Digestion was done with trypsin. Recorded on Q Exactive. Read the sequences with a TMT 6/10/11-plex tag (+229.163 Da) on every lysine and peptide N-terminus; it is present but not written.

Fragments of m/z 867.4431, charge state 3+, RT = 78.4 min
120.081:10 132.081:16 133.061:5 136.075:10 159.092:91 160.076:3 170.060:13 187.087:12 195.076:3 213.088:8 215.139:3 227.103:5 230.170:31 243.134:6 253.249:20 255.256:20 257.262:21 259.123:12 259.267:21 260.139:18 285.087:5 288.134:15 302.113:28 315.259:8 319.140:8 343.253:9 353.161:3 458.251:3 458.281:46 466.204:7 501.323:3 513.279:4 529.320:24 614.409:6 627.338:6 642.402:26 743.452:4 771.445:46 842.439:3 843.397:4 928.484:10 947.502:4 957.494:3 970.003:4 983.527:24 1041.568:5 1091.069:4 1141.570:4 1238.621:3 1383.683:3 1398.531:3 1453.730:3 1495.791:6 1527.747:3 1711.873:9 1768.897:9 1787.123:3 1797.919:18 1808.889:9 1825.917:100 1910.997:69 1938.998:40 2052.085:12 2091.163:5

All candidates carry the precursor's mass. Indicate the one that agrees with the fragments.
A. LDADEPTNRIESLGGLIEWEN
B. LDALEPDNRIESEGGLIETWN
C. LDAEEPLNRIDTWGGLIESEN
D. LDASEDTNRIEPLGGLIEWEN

B, namely LDALEPDNRIESEGGLIETWN.

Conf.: very strong
Assignments:
* 133.061 = y1
* 159.092 = immonium W
* 213.088 = int(PD)
* 215.139 = int(LE-28)
* 227.103 = int(EP)
* 230.170 = intact tag
* 243.134 = int(LE)
* 260.139 = int(TW-28)
* 288.134 = int(TW)
* 302.113 = y2-17
* 315.259 = a1
* 319.140 = y2
* 343.253 = b1
* 458.281 = b2
* 501.323 = a3
* 513.279 = int(NRIE)
* 529.320 = b3
* 614.409 = a4
* 627.338 = b9^2
* 642.402 = b4
* 743.452 = a5
* 771.445 = b5
* 970.003 = b16^2
* 983.527 = b7
* 1091.069 = b18^2
* 1495.791 = b11
* 1711.873 = b13
* 1768.897 = b14
* 1797.919 = a15
* 1808.889 = b15-17
* 1825.917 = b15
* 1910.997 = a16
* 1938.998 = b16
* 2052.085 = b17